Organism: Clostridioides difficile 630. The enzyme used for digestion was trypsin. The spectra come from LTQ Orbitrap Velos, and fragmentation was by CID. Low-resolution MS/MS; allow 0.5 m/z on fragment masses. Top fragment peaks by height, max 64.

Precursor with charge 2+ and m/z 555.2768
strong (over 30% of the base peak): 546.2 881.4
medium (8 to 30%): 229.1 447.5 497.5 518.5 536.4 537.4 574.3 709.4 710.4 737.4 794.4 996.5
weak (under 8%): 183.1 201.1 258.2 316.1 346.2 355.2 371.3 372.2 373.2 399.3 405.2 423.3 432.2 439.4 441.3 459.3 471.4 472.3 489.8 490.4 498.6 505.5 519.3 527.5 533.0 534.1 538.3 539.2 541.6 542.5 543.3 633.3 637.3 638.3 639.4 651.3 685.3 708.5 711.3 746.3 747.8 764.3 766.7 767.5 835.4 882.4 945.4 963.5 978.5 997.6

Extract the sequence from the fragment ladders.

The precursor m/z of 555.2768 at charge 2+ translates to a neutral mass of 1108.539 Da.

For the y series, read from the C-terminus and start from water plus a proton (19.018):
y? 346.2: +327.2 = a gap that this step does not resolve
y? 459.3: +113.1 = L/I
y? 574.3: +115.0 = D
y? 737.4: +163.1 = Y
y? 794.4: +57.0 = G
y? 881.4: +87.0 = S
y? 996.5: +115.1 = D
Step from the last y ion to MH+: 113.0 = L/I

The b-ion series, read from the N-terminus, with a start of 1.007 (one proton):
b2 229.1: +228.1 = tentatively D + L/I, or E + V, or M + P, or N + N, order unknown
b3 316.1: +87.0 = S
b5 536.4: +220.3 = tentatively G + Y, order unknown
b6 651.3: +114.9 = D
b7 764.3: +113.0 = L/I
b8 835.4: +71.1 = A
b9 963.5: +128.1 = K/Q
Remaining mass between the last b ion and MH+ - H2O: 128.0 = K/Q

The peptide matched here is IDSGYDIAQK; its mass is calculated as 1108.540 Da. These steps cannot tell L from I or K from Q.

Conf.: near certain
Fragment annotation: a2 = 201.1; b2 = 229.1; b3 = 316.1; y3 = 346.2; b4-H2O = 355.2; y4 = 459.3; b5 = 536.4; p-H2O++ = 546.2; y5 = 574.3; b6 = 651.3; y6 = 737.4; b7-H2O = 746.3; b7 = 764.3; y7 = 794.4; b8 = 835.4; y8 = 881.4; y8 iso1 = 882.4; b9-H2O = 945.4; b9 = 963.5; y9-H2O = 978.5; y9 = 996.5; y9 iso1 = 997.6